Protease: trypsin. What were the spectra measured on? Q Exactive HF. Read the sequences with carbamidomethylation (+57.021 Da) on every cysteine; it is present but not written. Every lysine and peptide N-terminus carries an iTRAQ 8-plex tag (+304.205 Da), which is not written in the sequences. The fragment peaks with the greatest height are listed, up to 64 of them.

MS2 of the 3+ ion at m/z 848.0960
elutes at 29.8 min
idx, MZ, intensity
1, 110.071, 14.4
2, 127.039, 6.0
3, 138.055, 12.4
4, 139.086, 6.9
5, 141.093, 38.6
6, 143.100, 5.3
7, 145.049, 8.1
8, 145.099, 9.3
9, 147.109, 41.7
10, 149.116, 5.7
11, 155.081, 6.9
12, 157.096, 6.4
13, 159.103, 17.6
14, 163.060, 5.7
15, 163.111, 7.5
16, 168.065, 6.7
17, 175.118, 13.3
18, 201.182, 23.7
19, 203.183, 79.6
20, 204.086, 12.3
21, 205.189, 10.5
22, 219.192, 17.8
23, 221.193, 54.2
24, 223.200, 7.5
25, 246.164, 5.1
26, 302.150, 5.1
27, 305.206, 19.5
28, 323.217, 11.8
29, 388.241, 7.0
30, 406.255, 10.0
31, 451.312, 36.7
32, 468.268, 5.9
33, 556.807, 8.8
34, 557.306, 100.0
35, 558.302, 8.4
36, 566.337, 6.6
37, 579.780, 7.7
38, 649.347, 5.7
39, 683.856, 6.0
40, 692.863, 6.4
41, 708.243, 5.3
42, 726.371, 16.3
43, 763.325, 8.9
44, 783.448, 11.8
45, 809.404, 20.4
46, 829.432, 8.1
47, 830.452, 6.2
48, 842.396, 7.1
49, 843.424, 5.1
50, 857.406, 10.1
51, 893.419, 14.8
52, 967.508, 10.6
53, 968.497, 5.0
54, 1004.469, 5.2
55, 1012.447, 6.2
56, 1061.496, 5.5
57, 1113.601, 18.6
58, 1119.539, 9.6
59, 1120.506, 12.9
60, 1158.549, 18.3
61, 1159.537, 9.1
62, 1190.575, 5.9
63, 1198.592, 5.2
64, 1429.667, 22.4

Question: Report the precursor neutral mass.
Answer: 2541.266 Da, where the mass equals 3 times (m/z − 1.00728).

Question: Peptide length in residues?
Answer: It has 14 residues.

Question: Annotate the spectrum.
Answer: 451.312: y1 +K | 566.337: y2 +D | 726.371: y3 +C | 857.406: y4 +M | 1004.469: y5 +F | 1061.496: y6 +G | 1158.549: y7 +P | 579.780: y7^2+ | 1429.667: y10 +PSS | 406.255: b1 +T | 1113.601: b4 +CKD | 557.306: b4^2+ | 649.347: b6^2+ +PS | 692.863: b7^2+ +S | 843.424: b10^2+ +PGF | 683.856: b7-H2O^2+ | 708.243: int(PGFMCD) | 305.206: tag ion

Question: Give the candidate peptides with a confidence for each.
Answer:
- TCKDPSSPGFMCDK (prob. 0.99)

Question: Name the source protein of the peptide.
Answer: Peritrophin-44-like protein (C7M84_000705, A0A3R7PRT5), residues 78 to 91.